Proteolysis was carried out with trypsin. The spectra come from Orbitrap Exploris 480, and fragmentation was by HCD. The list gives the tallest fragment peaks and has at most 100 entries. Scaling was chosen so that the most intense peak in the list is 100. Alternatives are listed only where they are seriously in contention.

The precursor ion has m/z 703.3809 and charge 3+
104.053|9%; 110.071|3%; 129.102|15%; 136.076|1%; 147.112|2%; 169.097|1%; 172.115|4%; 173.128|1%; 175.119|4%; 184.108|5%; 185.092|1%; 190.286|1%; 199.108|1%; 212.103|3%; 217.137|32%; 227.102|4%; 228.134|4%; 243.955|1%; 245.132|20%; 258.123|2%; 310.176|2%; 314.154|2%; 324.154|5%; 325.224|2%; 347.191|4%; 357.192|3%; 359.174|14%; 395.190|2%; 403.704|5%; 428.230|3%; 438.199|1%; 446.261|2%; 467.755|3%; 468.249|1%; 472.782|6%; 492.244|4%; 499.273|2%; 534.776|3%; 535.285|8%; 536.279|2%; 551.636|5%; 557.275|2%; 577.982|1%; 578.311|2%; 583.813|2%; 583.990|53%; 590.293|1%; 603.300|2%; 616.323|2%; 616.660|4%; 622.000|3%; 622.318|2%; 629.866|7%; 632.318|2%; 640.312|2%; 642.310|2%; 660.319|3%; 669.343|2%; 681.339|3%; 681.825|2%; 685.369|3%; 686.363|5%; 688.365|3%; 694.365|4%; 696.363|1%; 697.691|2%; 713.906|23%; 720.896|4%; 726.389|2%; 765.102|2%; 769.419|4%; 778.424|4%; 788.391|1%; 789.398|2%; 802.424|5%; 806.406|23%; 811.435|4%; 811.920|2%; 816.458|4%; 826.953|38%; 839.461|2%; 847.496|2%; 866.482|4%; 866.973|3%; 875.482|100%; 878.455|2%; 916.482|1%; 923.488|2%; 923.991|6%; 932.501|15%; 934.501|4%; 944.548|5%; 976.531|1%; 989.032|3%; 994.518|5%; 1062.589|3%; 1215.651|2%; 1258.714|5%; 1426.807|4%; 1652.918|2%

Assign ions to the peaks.
147.112 (y1); 310.176 (y2); 535.285 (y4); 622.318 (y5); 806.406 (y7); 403.704 (y7++); 934.501 (y8); 467.755 (y8++); 1062.589 (y9); 1258.714 (y11); 629.866 (y11++); 1426.807 (y13); 713.906 (y13++); 778.424 (y14++); 1652.918 (y15); 826.953 (y15++); 875.482 (y16++); 583.990 (y16+++); 932.501 (y17++); 622.000 (y17+++); 989.032 (y18++); 245.132 (b2); 359.174 (b3); 129.102 (y1-H2O); 788.391 (y7-H2O); 395.190 (y7-NH3++); 916.482 (y8-H2O); 769.419 (y14-H2O++); 866.482 (y16-H2O++); 866.973 (y16-NH3++); 923.488 (y17-H2O++); 923.991 (y17-NH3++); 217.137 (a2); 697.691 (precursor-NH3+++); 169.097 (PA internal); 184.108 (NP-CO internal); 185.092 (PS internal); 199.108 (PE-CO internal); 212.103 (NP internal); 227.102 (PE internal); 228.134 (LN internal); 324.154 (PPE internal); 325.224 (PVK internal); 438.199 (NPPE internal); 492.244 (PPEPA internal); 104.053 (M immonium); 136.076 (Y immonium)

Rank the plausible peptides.
MLNPPEPAPVKKPSSPQYK - 99%